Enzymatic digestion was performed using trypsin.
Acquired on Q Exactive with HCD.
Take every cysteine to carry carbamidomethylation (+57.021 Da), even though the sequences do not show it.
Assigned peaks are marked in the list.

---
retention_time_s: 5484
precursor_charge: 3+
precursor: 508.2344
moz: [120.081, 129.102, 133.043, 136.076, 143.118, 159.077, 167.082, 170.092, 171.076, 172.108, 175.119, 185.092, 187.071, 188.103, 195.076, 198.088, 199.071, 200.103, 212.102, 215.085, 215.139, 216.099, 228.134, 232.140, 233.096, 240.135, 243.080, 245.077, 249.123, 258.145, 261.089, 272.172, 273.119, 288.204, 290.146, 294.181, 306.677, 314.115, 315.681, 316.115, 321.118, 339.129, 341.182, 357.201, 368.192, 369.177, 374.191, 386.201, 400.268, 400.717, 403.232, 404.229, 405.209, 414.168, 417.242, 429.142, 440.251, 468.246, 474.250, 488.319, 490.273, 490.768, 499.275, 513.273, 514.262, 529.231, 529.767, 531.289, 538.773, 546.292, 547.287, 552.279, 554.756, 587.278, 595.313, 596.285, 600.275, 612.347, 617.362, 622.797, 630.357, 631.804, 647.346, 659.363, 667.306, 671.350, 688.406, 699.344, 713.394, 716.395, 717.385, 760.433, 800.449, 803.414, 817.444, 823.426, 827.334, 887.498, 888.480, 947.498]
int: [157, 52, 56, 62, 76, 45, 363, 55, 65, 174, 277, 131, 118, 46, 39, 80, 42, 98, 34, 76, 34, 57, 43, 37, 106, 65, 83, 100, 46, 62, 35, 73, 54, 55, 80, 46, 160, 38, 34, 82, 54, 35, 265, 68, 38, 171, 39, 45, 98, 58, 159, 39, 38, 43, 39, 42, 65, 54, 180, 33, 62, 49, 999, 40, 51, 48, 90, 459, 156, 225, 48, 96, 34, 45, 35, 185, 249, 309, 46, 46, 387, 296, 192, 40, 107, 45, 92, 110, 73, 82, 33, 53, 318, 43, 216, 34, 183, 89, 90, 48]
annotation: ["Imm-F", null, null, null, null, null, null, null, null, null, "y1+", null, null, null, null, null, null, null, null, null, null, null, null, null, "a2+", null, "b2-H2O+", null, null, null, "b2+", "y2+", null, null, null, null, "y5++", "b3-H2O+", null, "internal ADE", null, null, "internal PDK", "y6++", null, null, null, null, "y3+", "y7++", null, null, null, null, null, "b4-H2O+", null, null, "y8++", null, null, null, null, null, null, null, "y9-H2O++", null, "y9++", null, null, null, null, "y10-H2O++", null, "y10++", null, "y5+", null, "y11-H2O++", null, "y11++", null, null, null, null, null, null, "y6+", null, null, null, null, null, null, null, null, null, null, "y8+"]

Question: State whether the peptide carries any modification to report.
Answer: No modification to report.

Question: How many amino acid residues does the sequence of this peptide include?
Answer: The peptide has 13 residues.

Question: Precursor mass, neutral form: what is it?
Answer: Multiplying (m/z − 1.00728) by 3 gives a neutral mass of 1521.681 Da.

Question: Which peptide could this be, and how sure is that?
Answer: EMADEFSTPDKPR
Certainty: near certain, 99%
Looks chimeric with: QSGLVQIDR/2 at m/z 508.28, with b2+ 216.099, b3+ 273.119, y2+ 290.146, b4+ 386.201, y3+ 403.232, y4+ 531.289, y5+ 630.357, y8+ 887.498